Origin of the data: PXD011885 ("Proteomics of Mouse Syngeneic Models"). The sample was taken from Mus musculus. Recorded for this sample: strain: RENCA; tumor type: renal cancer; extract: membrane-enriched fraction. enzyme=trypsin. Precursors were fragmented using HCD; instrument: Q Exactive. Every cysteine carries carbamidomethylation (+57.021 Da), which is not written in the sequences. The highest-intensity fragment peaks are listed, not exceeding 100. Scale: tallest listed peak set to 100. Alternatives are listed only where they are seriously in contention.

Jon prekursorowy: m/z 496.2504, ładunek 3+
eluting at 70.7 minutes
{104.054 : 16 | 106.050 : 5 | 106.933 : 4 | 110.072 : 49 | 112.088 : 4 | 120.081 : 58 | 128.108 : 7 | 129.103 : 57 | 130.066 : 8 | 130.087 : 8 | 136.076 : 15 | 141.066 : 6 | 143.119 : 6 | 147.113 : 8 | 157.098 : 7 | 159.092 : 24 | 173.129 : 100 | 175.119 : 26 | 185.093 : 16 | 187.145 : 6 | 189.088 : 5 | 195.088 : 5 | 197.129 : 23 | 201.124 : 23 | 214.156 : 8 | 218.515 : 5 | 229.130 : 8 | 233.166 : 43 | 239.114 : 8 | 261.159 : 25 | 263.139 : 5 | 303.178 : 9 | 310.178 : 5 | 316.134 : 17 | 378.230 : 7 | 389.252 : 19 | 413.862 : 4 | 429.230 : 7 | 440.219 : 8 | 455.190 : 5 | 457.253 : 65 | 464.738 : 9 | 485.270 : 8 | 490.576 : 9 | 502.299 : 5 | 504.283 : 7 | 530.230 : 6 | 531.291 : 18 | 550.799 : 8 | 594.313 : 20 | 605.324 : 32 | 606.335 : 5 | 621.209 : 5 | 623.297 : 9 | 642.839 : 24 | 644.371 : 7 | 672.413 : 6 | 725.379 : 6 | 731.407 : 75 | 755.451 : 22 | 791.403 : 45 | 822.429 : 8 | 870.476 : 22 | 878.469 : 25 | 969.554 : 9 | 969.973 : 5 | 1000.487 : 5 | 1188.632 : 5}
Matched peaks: 110.07 imm(H); 791.40 y(6); 605.32 y(5); 175.12 y(1); 159.09 imm(W); 389.25 y(3); 464.74 y(7)++; 490.58 precursor-NH3+++; 623.30 y(10)++; 440.22 b(4)-H2O; 214.16 a(2); 504.28 y(4); 455.19 internal TDTH; 112.09 imm(R-NH3)
Candidate: QLTDTHWTDITR
Confidence: 0.99
Alternatives: none found
Calculated monoisotopic mass: 1485.7212 Da | Error: +5.5 ppm | Matched intensity: 22% | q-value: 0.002 | Protein's organism: Mus musculus | Precursor neutral mass: 1485.729 Da | Order not shown by the fragments: Q1-L2, T3-T5, I10-T11
Likely co-fragmented peptide: SIPSMVDGLKPGQR [z=3] - 201.12 b(2); 303.18 y(2); 457.25 y(4); 755.45 y(7); 870.48 y(8); 969.55 y(9)